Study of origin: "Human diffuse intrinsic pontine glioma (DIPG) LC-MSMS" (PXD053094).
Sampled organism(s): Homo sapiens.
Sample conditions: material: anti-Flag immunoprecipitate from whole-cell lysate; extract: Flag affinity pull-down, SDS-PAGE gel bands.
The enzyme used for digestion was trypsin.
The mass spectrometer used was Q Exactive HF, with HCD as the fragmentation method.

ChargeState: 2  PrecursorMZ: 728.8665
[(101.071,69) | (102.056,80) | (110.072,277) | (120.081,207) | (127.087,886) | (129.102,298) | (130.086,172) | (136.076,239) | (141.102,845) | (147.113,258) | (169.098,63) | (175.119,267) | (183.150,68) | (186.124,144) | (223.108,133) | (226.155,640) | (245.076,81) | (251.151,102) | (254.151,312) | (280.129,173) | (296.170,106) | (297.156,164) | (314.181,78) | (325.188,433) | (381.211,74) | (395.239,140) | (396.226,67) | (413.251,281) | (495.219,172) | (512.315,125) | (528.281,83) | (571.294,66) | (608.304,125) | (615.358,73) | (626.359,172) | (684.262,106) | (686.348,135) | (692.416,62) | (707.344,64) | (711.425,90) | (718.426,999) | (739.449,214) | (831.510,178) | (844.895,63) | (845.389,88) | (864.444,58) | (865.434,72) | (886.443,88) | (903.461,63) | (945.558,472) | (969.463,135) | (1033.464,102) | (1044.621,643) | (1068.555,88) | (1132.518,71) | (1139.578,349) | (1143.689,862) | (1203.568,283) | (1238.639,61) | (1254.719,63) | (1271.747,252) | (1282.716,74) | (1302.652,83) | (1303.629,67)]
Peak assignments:
y1 +K	147.11
y3 +SF	381.21
y4 +F	528.28
y6 +SA	686.35
y8 +AE	886.44
y9 +M(ox)	1033.46
y10 +V	1132.52
y11 +A	1203.57
y12 +V	1302.65
b2 +(cam)-PV	254.15
b3 +A	325.19
b5 +VM(ox)	571.29
y1-H2O	129.10
y1-NH3	130.09
y9-CH4SO	969.46
y11-CH4SO	1139.58
y12-CH4SO	1238.64
a1	127.09
a2	226.16
immonium E	102.06
immonium F	120.08
First choice: (cam)-PVAVM(ox)AESAFSFK
Certainty: 85%
PTMs: carbamidomethylation on the N-terminus and oxidation on M5; Formula: C66H101N15O20S; Monoisotopic mass: 1455.7068 Da; Precursor mass error: +8.0 ppm; Intensity explained: 36%; Bond coverage: 9 of 12; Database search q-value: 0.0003; Protein: COP9 signalosome complex subunit 8 (COPS8, Q99627); Organism: Homo sapiens